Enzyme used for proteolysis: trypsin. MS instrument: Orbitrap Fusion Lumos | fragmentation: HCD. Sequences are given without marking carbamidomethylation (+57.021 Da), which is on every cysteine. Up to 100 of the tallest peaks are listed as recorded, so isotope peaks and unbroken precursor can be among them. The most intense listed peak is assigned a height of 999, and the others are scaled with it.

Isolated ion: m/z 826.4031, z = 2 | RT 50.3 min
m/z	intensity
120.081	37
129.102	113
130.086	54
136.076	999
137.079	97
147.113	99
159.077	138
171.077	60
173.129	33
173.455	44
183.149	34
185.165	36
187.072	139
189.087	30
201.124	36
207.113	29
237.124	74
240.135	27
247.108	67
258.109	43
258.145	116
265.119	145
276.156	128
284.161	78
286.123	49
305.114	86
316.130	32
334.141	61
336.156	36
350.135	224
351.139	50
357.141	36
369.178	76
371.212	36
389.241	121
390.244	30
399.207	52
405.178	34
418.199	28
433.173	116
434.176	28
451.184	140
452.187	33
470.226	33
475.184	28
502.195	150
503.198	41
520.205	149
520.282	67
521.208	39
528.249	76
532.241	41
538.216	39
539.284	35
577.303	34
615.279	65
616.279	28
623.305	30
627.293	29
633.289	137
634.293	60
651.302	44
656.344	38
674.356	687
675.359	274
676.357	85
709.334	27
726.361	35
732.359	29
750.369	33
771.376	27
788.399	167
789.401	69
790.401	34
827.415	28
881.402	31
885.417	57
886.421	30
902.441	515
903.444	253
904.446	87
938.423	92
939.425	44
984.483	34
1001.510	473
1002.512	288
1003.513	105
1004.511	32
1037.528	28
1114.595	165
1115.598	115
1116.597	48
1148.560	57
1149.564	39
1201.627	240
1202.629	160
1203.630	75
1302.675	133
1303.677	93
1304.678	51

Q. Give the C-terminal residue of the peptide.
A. K, lysine.

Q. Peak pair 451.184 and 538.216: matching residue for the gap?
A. The gap comes to 87.032. The residue that fits is serine (S), residue mass 87.032.

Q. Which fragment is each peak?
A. 129.102 = y1-H2O; 130.086 = y1-NH3; 136.076 = imm. Y; 137.079 = imm. Y iso1; 147.113 = y1; 159.077 = a2; 171.077 = TS-H2O internal; 173.129 = SL-CO internal; 187.072 = b2; 189.087 = TS internal; 201.124 = SL internal; 237.124 = YT-CO internal; 247.108 = YT-H2O internal; 258.145 = y2-H2O; 265.119 = YT internal; 276.156 = y2; 286.123 = PGM internal; 336.156 = AYT internal; 350.135 = b3; 351.139 = b3 iso1; 389.241 = y3; 390.244 = y3 iso1; 399.207 = PGMI internal; 433.173 = b4-H2O; 434.176 = b4-H2O iso1; 451.184 = b4; 452.187 = b4 iso1; 520.205 = b5-H2O; 520.282 = y4; 521.208 = b5-H2O iso1; 528.249 = PGMIE internal; 538.216 = b5; 577.303 = y5; 623.305 = a6; 633.289 = b6-H2O; 634.293 = b6-H2O iso1; 651.302 = b6; 656.344 = y6-H2O; 674.356 = y6; 675.359 = y6 iso1; 676.357 = y6 iso2; 732.359 = b7-H2O; 750.369 = b7; 771.376 = y7-NH3; 788.399 = y7; 789.401 = y7 iso1; 790.401 = y7 iso2; 885.417 = y8-NH3; 886.421 = y8-NH3 iso1; 902.441 = y8; 903.444 = y8 iso1; 904.446 = y8 iso2; 984.483 = y9-NH3; 1001.510 = y9; 1002.512 = y9 iso1; 1003.513 = y9 iso2; 1004.511 = y9 iso3; 1114.595 = y10; 1115.598 = y10 iso1; 1116.597 = y10 iso2; 1201.627 = y11; 1202.629 = y11 iso1; 1203.630 = y11 iso2; 1302.675 = y12; 1303.677 = y12 iso1; 1304.678 = y12 iso2

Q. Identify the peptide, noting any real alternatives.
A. DAYTSLVNNPGMIEK [high]

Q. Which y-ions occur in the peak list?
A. y1, y2, y3, y4, y5, y6, y7, y8, y9, y10, y11 and y12.

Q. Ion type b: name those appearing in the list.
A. b2, b3, b4, b5, b6 and b7.

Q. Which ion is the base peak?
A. It is imm. Y at m/z 136.076: the immonium ion of tyrosine.